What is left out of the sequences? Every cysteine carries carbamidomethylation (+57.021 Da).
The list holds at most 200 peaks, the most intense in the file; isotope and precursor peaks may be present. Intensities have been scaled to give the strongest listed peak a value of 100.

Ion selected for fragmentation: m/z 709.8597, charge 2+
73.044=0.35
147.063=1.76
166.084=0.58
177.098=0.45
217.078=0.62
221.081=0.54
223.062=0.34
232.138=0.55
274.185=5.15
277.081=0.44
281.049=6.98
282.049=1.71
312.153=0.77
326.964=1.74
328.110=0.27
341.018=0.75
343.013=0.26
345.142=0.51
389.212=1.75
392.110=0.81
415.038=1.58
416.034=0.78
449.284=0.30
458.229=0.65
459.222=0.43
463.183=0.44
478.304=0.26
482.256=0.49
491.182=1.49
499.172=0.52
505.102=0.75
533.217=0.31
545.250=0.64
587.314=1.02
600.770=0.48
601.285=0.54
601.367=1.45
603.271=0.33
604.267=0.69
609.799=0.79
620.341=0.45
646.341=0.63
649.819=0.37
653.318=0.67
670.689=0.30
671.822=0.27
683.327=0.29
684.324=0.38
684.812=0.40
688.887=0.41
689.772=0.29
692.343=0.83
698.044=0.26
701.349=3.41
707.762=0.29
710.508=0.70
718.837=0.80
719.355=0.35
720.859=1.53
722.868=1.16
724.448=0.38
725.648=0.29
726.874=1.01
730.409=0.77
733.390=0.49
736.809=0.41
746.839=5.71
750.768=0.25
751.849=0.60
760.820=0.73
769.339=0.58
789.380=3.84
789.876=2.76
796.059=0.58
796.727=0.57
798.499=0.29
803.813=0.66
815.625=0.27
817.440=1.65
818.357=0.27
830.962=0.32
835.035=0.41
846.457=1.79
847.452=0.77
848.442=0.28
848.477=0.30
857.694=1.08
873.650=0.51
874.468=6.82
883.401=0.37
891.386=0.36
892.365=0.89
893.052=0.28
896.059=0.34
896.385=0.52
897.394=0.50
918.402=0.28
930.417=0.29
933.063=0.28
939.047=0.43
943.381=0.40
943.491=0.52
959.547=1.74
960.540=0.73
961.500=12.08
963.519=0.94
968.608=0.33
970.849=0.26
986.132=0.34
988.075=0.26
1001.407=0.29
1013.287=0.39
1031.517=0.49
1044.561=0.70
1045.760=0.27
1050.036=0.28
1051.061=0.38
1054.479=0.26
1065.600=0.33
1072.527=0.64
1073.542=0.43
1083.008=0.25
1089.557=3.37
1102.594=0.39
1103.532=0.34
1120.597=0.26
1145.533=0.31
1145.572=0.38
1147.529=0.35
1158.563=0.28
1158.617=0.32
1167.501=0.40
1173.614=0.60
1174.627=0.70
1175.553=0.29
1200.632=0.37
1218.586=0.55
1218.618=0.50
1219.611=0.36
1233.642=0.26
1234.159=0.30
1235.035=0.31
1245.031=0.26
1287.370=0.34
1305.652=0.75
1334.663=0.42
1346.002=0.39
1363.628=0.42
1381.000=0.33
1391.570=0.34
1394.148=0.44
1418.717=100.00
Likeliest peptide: LSEQSGSEIVDVR
Conf.: 0.99
Next best: none found
Modified residues: none | Precursor mass error: -0.0 ppm | Observed mass: 1417.705 Da
Annotation: 274.185 -> y2 | 389.212 -> y3 | 601.367 -> y5 | 730.409 -> y6 | 817.440 -> y7 | 874.468 -> y8 | 961.500 -> y9 | 1089.557 -> y10 | 1218.586 -> y11 | 609.799 -> y11^2+ | 1305.652 -> y12 | 653.318 -> y12^2+ | 458.229 -> b4 | 545.250 -> b5 | 818.357 -> b8 | 1145.533 -> b11 | 943.491 -> y9-H2O | 1072.527 -> y10-NH3 | 601.285 -> y11-NH3^2+ | 312.153 -> b3-H2O | 701.349 -> prec-NH3^2+ | 1418.717 -> prec | 345.142 -> int. SEQ

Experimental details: Organism: Cuniculiplasma divulgatum. The study asks how the acidophilic archaeon Cuniculiplasma divulgatum responds to a short cold shock. Triplicate exponential cultures grown at 37 °C were split; one half was placed at 0 °C for 3 h while the other half stayed at 37 °C, and intracellular proteomes were compared by label-free quantification. Sample conditions: strain: S5 (JCM 30642T); material: cells; medium: modified DSMZ medium 88. Digestion: trypsin.